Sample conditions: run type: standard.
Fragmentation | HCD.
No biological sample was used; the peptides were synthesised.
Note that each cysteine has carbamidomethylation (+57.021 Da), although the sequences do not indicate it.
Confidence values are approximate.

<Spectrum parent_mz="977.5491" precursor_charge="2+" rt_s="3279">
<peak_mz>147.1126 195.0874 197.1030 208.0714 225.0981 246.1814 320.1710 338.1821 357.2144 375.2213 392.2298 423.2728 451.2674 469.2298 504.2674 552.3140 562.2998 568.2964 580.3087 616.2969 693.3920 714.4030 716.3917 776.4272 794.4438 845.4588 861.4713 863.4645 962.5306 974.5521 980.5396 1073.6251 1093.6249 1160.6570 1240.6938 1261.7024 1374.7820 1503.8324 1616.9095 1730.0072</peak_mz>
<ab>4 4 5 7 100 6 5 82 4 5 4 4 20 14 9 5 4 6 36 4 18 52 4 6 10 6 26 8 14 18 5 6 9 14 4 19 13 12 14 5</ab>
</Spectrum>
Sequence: SHILELTSVIFPIEEVK
Confidence: very strong, 99%
Molecular formula: C91H148N20O27; Theoretical neutral mass: 1953.0823 Da; Mass error: +0.7 ppm; Matched intensity: 95%; Backbone bonds with an ion: 14 of 16; Precursor neutral mass: 1953.084 Da
Fragment ions: 147.1126: y1, 197.1030: a2, 225.0981: b2, 246.1814: y2, 320.1710: b3-H2O, 338.1821: b3, 357.2144: y3-H2O, 375.2213: y3, 423.2728: a4, 451.2674: b4, 469.2298: int(PIEE), 504.2674: y4, 552.3140: a5, 562.2998: b5-H2O, 568.2964: int(PIEEV), 580.3087: b5, 693.3920: b6, 714.4030: y6, 776.4272: b7-H2O, 794.4438: b7, 861.4713: y7, 863.4645: b8-H2O, 962.5306: b9-H2O, 974.5521: y8, 980.5396: b9, 1073.6251: y9, 1093.6249: b10, 1160.6570: y10, 1240.6938: b11, 1261.7024: y11, 1374.7820: y12, 1503.8324: y13, 1616.9095: y14, 1730.0072: y15